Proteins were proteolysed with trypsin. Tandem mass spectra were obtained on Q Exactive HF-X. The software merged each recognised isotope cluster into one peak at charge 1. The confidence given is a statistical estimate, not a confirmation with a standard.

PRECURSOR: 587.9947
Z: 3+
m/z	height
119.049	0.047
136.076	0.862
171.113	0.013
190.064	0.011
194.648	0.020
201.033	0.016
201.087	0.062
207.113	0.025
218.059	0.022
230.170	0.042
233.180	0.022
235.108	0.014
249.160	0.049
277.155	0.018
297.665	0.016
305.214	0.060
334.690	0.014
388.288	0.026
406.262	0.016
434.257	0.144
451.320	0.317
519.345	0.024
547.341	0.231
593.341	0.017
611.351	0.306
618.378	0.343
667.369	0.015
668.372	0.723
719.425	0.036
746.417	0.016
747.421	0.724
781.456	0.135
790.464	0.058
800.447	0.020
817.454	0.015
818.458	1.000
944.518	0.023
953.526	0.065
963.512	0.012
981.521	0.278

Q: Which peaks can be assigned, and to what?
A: 451.320 -> y1 +K[TMTpro] | 611.351 -> y2 +C[Carbamidomethyl] | 668.372 -> y3 +G | 334.690 -> y3++ | 781.456 -> y4 +L | 944.518 -> y5 +Y | 434.257 -> b1 +[TMTpro]-E | 547.341 -> b2 +I | 618.378 -> b3 +A | 747.421 -> b4 +E | 818.458 -> b5 +A | 981.521 -> b6 +Y | 593.341 -> y2-H2O | 297.665 -> y2-NH3++ | 800.447 -> b5-H2O | 963.512 -> b6-H2O | 406.262 -> a1 | 519.345 -> a2 | 719.425 -> a4 | 790.464 -> a5 | 953.526 -> a6 | 171.113 -> internal-LG | 190.064 -> internal-GC[Carbamidomethyl]-CO | 201.087 -> internal-AE | 207.113 -> internal-AY-CO | 218.059 -> internal-GC[Carbamidomethyl] | 235.108 -> internal-AY | 249.160 -> internal-YL-CO | 277.155 -> internal-YL | 136.076 -> imm(Y) | 305.214 -> intact tag

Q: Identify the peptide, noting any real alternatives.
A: [TMTpro]-EIAEAYLGC[Carbamidomethyl]K[TMTpro] (prob. 0.99)

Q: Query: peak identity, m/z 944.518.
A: The peak at m/z 944.518 is y5: the last 5 residues (YLGCK), charge 1+.